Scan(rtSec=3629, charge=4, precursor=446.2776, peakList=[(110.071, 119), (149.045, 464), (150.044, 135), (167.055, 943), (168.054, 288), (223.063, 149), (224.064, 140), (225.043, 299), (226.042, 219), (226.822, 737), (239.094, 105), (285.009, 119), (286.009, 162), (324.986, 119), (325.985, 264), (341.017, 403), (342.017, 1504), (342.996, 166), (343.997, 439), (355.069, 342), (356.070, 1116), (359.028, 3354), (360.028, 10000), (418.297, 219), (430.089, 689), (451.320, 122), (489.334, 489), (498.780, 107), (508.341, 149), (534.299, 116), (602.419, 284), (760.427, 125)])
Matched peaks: y1 451.320 | y2 508.341 | y4 760.427 | y6++ 498.780 | y7++ 534.299 | b1 418.297 | b2 489.334 | b3 602.419 | imm H 110.071
Candidate sequences: {"[TMTpro]-IAIIAHVDHGK[TMTpro]": 0.90}
Mass error: +0.2 ppm
Share of listed intensity explained: 7%
Protein: Large ribosomal subunit assembly factor BipA (typA, Q6MRF0)
Termini: one end was not made by the enzyme
Residues whose order the peaks leave open: H6-V7, D8-H9

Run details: Digestion protease: trypsin. Recorded on Orbitrap Fusion Lumos.